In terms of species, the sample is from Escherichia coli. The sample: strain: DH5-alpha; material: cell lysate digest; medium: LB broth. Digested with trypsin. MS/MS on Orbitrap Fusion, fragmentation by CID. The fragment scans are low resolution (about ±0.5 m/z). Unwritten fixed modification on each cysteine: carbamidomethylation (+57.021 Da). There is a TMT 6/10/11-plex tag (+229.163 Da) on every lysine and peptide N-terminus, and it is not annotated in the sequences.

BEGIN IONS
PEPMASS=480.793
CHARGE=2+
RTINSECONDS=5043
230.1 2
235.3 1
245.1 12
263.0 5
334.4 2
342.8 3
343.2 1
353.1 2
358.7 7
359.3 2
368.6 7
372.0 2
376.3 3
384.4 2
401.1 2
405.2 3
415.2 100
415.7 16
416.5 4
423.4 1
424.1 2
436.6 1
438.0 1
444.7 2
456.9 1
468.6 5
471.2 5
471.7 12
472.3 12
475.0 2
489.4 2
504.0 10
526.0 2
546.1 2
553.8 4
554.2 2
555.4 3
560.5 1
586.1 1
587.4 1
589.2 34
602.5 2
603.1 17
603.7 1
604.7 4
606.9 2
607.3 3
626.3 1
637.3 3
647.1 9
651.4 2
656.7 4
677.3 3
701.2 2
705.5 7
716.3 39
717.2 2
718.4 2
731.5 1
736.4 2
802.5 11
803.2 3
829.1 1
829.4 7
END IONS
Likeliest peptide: AGGMGLIL
Confidence: 75%
Alternative assignments: another sequence or form (25%)
Measured neutral mass: 959.571 Da
Interpreted peaks: 245.1 (y2+) | 415.2 (y4+ or b3+) | 471.7 (p-H2O++) | 603.1 (b5+ or y6+) | 716.3 (b6+) | 717.2 (b6+ 13C) | 829.4 (b7+)